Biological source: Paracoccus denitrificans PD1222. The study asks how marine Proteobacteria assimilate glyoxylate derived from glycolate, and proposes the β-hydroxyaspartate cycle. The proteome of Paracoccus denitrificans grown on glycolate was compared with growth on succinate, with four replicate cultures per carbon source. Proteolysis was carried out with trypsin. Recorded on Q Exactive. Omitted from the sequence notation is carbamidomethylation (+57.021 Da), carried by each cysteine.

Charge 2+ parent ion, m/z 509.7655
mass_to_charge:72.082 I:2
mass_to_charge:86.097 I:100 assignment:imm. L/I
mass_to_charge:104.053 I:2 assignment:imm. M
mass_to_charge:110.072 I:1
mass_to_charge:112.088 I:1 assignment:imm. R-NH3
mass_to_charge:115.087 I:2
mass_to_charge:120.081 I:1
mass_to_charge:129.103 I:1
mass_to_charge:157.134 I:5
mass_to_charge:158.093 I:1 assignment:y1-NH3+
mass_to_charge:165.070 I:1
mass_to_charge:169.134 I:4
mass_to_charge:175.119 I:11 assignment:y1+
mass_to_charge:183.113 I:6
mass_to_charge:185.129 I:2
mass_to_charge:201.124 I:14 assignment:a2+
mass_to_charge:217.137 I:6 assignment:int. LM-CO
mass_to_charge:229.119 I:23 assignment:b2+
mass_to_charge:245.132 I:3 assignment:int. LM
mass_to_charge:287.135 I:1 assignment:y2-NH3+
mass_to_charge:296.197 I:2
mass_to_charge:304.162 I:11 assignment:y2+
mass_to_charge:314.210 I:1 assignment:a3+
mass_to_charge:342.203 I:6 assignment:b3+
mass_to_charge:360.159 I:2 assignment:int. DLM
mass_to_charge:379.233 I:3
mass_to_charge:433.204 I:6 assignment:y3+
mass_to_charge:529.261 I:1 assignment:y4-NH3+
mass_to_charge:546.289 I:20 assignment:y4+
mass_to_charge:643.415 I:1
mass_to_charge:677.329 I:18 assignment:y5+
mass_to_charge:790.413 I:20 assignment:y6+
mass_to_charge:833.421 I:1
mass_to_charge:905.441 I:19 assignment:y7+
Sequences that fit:
  IDLMLEER - 0.99
Elemental formula: C43H75N11O15S; Monoisotopic mass: 1017.5165 Da; Precursor mass error: -0.0 ppm; Intensity explained: 89%; Bonds covered: 7 of 7; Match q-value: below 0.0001; Taxon: Paracoccus denitrificans